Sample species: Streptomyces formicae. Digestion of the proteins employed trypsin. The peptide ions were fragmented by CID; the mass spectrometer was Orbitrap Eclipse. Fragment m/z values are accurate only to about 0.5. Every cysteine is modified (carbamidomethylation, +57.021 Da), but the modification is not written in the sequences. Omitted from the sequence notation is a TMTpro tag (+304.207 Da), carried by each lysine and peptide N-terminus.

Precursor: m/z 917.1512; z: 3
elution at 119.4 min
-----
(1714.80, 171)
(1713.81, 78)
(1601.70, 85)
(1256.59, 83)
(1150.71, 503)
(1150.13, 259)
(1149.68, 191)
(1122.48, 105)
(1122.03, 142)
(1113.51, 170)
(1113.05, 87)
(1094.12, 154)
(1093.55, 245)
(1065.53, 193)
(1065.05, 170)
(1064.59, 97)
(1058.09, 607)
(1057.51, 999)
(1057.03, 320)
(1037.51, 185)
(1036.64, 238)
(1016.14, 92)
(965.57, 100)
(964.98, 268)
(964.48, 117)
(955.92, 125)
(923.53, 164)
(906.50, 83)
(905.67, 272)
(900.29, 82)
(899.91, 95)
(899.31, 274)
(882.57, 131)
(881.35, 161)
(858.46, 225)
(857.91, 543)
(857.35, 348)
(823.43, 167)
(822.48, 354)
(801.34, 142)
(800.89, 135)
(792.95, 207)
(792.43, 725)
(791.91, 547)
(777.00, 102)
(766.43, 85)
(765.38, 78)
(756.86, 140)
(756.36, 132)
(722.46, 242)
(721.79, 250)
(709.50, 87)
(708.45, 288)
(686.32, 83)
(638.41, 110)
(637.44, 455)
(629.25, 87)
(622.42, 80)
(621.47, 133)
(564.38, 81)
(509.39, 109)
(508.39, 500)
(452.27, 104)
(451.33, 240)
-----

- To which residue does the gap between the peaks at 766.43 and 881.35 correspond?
  The spacing comes out at 114.92. That corresponds to aspartate (D), residue mass 115.03.

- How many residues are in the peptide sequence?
  21 residues long.

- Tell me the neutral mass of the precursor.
  2748.432 Da, the result of (m/z minus 1.00728) times 3.

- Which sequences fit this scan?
  1. TTTGTDFDLDASAILTNAEGK (confident, 99%)

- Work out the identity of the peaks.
  451.33,y1
508.39,y2
509.39,y2 isotope
637.44,y3
638.41,y3 isotope
686.32,b10 2+
708.45,y4
709.50,y4 isotope
721.79,b11 2+
756.36,b12-H2O 2+
765.38,b12 2+
766.43,b5
791.91,b13-H2O 2+
800.89,b13 2+
822.48,y5
823.43,y5 isotope
857.91,b14 2+
881.35,b6
923.53,y6
964.98,b16 2+
1036.64,y7
1037.51,y7 isotope
1057.51,b18 2+
1122.48,y19 2+
1149.68,y8
1150.13,b20 2+
1256.59,b9
1713.81,b14

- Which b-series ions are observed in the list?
  b5, b6, b9, b10, b11, b12, b13, b14, b16, b18 and b20.